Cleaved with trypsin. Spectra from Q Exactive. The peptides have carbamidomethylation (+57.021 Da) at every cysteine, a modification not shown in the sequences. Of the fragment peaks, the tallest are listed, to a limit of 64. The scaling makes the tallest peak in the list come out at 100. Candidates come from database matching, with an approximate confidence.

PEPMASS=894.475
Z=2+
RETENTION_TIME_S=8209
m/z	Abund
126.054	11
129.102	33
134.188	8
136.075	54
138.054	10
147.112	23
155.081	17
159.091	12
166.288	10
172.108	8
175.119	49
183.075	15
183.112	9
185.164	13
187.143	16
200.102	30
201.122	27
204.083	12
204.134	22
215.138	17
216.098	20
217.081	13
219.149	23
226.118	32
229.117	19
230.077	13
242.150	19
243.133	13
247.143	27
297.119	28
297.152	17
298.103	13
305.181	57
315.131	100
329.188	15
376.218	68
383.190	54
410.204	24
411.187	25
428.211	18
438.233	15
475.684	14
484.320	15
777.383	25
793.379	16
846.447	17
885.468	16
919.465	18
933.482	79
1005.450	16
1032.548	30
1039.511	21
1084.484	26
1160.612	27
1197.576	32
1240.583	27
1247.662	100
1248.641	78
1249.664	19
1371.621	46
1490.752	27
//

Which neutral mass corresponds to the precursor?
Using (m/z − 1.00728) × 2, the mass is 1786.935 Da.

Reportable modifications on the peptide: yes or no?
Nope.

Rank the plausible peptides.
QADLLSQVSDELIATGK
Posterior probability: 0.99

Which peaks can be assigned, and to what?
{"129.102": "y(1)-18", "147.112": "y(1)", "172.108": "a(2)", "183.075": "b(2)-17", "183.112": "int. LS-18", "200.102": "b(2)", "201.122": "int. LS", "204.134": "y(2)", "215.138": "int. EL-28", "216.098": "int. SQ", "229.117": "int. DL", "243.133": "int. EL", "297.119": "b(3)-18", "298.103": "b(3)-17", "305.181": "y(3)", "315.131": "b(3)", "376.218": "y(4)", "410.204": "b(4)-18", "411.187": "b(4)-17", "428.211": "b(4)", "846.447": "y(8)", "885.468": "precursor-18^2+", "933.482": "y(9)", "1032.548": "y(10)", "1039.511": "b(10)-18", "1160.612": "y(11)", "1247.662": "y(12)"}

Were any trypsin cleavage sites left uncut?
Zero.